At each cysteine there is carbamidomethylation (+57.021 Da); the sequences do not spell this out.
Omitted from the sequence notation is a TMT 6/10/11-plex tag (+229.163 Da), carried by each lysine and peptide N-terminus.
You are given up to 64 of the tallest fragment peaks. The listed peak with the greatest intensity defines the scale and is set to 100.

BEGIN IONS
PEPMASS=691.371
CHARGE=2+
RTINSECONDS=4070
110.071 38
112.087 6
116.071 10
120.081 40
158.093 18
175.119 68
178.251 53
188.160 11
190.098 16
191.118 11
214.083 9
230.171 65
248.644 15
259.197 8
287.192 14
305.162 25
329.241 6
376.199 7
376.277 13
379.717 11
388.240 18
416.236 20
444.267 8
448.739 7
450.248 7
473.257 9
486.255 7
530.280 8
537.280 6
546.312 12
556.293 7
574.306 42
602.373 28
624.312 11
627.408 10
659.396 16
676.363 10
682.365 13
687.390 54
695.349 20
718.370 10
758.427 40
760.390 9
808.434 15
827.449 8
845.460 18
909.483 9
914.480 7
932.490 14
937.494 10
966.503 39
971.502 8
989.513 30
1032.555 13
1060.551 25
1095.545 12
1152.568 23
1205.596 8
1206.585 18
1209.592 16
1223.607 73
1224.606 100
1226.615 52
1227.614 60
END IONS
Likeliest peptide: GEGTLASSGAFR
Estimated probability: 0.99
Elemental formula: C56[13C]4H97N16[15N]O20
Calculated monoisotopic mass: 1380.7200 Da
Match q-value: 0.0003
Species: Desulfitobacterium hafniense
Observed mass: 1380.727 Da
Order taken from the database: none
Peak assignments:
* 112.087 = R-NH3 immonium
* 120.081 = F immonium
* 158.093 = y1-NH3
* 175.119 = y1
* 230.171 = tag ion
* 259.197 = a1
* 287.192 = b1
* 305.162 = y2-NH3
* 376.199 = y3-NH3
* 388.240 = a2
* 416.236 = b2
* 450.248 = y4
* 473.257 = b3
* 537.280 = y5
* 546.312 = a4
* 556.293 = b4-H2O
* 574.306 = b4
* 624.312 = y6
* 659.396 = a5
* 682.365 = p-H2O++
* 687.390 = b5
* 695.349 = y7
* 758.427 = b6
* 808.434 = y8
* 827.449 = b7-H2O
* 845.460 = b7
* 909.483 = y9
* 914.480 = b8-H2O
* 932.490 = b8
* 966.503 = y10
* 971.502 = b9-H2O
* 989.513 = b9
* 1032.555 = a10
* 1060.551 = b10
* 1095.545 = y11

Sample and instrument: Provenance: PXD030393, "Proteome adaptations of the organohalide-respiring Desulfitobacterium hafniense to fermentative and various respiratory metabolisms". Sample origin: Desulfitobacterium hafniense DCB-2. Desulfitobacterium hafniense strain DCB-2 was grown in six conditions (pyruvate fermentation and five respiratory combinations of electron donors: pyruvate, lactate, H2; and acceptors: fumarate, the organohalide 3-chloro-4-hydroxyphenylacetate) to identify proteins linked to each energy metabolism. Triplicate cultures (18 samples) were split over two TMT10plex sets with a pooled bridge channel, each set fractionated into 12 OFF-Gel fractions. Experimental condition: strain: DCB-2; material: cells; extract: OFF-Gel peptide fraction; fraction: 05. Digest: trypsin. Instrument and fragmentation method: Orbitrap Fusion Lumos, HCD.